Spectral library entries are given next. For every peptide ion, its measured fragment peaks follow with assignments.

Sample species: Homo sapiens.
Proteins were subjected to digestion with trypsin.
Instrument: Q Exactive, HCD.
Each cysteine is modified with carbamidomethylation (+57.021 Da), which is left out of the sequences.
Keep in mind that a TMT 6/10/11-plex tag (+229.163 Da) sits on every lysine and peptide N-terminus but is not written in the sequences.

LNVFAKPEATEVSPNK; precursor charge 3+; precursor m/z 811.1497
MZ 110.072 INT 8,
MZ 156.077 INT 12,
MZ 173.150 INT 5,
MZ 175.157 INT 5,
MZ 188.160 INT 7,
MZ 230.171 INT 100 = cleaved tag,
MZ 248.181 INT 8,
MZ 315.260 INT 9 = a1,
MZ 343.255 INT 14 = b1,
MZ 344.215 INT 11,
MZ 376.277 INT 41 = y1,
MZ 444.277 INT 5,
MZ 457.299 INT 14 = b2,
MZ 472.272 INT 19,
MZ 475.346 INT 8,
MZ 507.329 INT 5,
MZ 528.373 INT 8 = a3,
MZ 543.348 INT 5,
MZ 552.373 INT 5,
MZ 556.368 INT 12 = b3,
MZ 566.370 INT 18 = b6^2,
MZ 571.342 INT 14,
MZ 587.371 INT 30 = y3,
MZ 588.361 INT 7,
MZ 658.371 INT 9,
MZ 674.406 INT 24 = y4,
MZ 677.395 INT 4,
MZ 677.928 INT 20,
MZ 679.417 INT 10 = b8^2,
MZ 703.437 INT 10 = b4,
MZ 714.937 INT 5 = b9^2,
MZ 748.462 INT 5,
MZ 771.458 INT 7,
MZ 773.473 INT 10 = y5,
MZ 774.474 INT 12 = b5,
MZ 789.485 INT 5,
MZ 791.502 INT 6,
MZ 801.973 INT 10,
MZ 805.473 INT 6 = prec-NH3^3,
MZ 815.985 INT 5,
MZ 829.981 INT 15 = b11^2,
MZ 849.508 INT 8,
MZ 872.508 INT 6,
MZ 879.517 INT 4 = b12^2,
MZ 902.525 INT 5 = y6,
MZ 923.035 INT 5 = b13^2,
MZ 974.602 INT 5,
MZ 975.615 INT 5,
MZ 994.524 INT 5,
MZ 995.521 INT 8,
MZ 1003.565 INT 6 = y7,
MZ 1004.555 INT 5,
MZ 1032.535 INT 6,
MZ 1049.626 INT 11,
MZ 1074.606 INT 5 = y8,
MZ 1131.733 INT 6 = b6,
MZ 1137.655 INT 11,
MZ 1145.620 INT 6,
MZ 1244.689 INT 6,
MZ 1300.701 INT 18 = y10,
MZ 1354.847 INT 7,
MZ 1461.825 INT 8,
MZ 1462.827 INT 17,
MZ 1463.831 INT 18
Assignment confidence: 0.99